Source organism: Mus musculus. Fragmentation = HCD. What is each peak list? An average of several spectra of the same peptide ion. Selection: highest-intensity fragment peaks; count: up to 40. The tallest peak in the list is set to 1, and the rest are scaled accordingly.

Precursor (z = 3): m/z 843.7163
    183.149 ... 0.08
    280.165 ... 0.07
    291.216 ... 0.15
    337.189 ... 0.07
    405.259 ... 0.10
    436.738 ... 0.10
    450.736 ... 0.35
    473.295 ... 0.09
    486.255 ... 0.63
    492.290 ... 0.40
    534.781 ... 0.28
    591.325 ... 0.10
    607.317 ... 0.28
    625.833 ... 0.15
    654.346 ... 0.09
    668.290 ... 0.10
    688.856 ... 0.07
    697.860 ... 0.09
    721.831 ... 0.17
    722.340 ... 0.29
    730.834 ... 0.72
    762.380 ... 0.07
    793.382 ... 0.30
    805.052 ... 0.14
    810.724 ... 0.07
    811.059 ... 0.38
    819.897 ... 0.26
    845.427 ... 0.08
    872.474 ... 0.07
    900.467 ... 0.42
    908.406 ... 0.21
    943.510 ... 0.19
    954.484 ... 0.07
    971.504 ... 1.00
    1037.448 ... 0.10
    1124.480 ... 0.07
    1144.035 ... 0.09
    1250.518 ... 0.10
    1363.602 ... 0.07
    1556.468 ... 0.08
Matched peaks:
291.216	y1
405.259	y2
450.736	b7 2+
473.295	b3
486.255	b8 2+
492.290	y3
534.781	b9 2+
591.325	b10 2+
607.317	y4
625.833	b11-H3PO4 2+
654.346	b12-H3PO4 2+
697.860	b13-H3PO4 2+
722.340	y5
730.834	y13-H3PO4 2+
762.380	b14-H3PO4 2+
793.382	y6
811.059	p-H3PO4 3+
819.897	b15-H3PO4 2+
872.474	a7
900.467	b7
908.406	y7
943.510	a8
954.484	b8-NH3
971.504	b8
1037.448	y8
1124.480	y9
1250.518	y11-H3PO4
1363.602	y12-H3PO4
Candidate: [iTRAQ4plex]-TARPNSEAPLS[Phospho]GSEDADDSNK[iTRAQ4plex], probability 98%
Modified residues: an iTRAQ 4-plex tag on the N-terminus, phosphorylation on S11 and an iTRAQ 4-plex tag on K21 | Bonds covered: 14 of 20 | Organism: Mus musculus | Order not fixed by the main ion series: T1-R3, P4-E7, S11-G12